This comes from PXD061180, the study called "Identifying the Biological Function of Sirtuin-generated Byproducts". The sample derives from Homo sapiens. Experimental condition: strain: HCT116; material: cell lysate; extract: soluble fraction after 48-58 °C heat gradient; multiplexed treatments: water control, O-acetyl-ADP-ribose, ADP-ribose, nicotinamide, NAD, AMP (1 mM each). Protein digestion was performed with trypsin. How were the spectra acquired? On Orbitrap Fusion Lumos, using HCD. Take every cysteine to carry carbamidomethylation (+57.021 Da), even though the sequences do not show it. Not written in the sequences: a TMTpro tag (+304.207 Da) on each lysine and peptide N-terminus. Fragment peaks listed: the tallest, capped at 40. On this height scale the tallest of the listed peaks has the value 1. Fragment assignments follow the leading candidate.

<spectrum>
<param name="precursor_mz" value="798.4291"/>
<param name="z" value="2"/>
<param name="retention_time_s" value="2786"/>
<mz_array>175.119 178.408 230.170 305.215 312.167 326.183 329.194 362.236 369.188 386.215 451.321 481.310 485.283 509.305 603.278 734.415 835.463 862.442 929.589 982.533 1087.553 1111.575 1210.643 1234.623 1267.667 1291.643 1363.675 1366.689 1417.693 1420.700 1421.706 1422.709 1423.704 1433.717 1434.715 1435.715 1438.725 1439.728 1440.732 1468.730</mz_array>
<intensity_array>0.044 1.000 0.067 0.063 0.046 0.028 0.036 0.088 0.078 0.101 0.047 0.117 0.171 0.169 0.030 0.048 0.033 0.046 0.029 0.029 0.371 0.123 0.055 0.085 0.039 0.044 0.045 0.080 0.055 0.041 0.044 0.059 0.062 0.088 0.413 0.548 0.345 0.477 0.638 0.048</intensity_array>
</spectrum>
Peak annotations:
ion	m/z
y10	1087.553
y5	485.283
b2	509.305
b7	1111.575
a2	481.310
y4	386.215
b1	362.236
y11	1234.623
y4-NH3	369.188
intact tag	305.215
b8	1210.643
b4	734.415
y8	862.442
y3-NH3	312.167
y1	175.119
b9	1267.667
y3	329.194
b5	835.463
internal-PQTFE	603.278
b6	982.533
Leading candidate: GFPQTFEVGPGR
Assignment confidence: near certain, 99%
Not ruled out: none in contention
Formula: C67[13C]7H111N17[15N]2O20 | Error: +0.5 ppm | Share of listed intensity explained: 30% | Cleavages seen: 9 of 11 | Protein: Malonyl-CoA-acyl carrier protein transacylase, mitochondrial (MCAT, Q8IVS2) | Species: Homo sapiens | Measured neutral mass: 1594.844 Da | Residues whose order the peaks leave open: P3-Q4, P10-G11